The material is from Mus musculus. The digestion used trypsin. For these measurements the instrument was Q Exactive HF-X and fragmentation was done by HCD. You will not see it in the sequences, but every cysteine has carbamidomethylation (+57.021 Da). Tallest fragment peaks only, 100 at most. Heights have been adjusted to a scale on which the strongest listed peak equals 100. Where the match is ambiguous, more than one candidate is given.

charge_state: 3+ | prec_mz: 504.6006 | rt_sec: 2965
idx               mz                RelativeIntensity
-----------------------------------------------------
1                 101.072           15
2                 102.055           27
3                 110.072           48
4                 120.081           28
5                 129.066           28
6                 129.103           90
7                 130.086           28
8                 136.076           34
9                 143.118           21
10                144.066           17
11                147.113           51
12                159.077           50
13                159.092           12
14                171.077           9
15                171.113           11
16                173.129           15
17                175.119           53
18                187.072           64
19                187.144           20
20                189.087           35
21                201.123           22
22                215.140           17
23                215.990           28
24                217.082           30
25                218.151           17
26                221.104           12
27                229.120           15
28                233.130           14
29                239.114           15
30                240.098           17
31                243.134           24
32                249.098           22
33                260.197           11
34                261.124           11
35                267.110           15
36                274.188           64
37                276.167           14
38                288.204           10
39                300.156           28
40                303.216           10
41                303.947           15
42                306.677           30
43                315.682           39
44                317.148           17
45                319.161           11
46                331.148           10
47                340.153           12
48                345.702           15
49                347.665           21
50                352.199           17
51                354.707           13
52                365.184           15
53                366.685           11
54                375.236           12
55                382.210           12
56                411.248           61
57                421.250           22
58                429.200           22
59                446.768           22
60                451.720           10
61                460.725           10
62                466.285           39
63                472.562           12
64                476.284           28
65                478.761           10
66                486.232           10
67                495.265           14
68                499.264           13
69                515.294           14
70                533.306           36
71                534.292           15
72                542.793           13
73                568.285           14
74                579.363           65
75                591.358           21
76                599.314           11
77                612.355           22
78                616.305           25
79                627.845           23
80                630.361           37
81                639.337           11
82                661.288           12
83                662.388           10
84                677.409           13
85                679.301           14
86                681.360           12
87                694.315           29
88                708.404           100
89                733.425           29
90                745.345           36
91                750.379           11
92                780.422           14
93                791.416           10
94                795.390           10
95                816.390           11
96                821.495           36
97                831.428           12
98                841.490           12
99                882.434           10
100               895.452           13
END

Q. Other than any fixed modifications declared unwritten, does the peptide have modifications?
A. Yes, specifically deamidation on N1.

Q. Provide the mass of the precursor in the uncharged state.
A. 1510.780 Da, from (m/z − 1.00728) × 3.

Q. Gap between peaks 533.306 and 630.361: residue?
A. The gap equals 97.055 and corresponds to proline (P), which has a residue mass of 97.053.

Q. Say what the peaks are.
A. 175.119 y1, 276.167 y2, 375.236 y3, 476.284 y4, 533.306 y5, 630.361 y6, 315.682 y6(2+), 831.428 y8, 217.082 b2, 681.360 b6, 882.434 b8, 515.294 y5-H2O, 612.355 y6-H2O, 306.677 y6-H2O(2+), 750.379 b7-H2O, 189.087 a2, 110.072 H immonium

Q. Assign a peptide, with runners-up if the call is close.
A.
* N[Deamidated]TITHISNPGTVTR	near certain, 98%

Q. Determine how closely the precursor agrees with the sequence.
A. +4.0 ppm, based on a calculated m/z of 504.5986.

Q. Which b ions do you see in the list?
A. b2, b6 and b8.

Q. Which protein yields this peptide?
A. Smoothelin (Smtn, Q921U8), residues 505 to 518.

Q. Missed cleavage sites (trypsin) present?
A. No site was missed.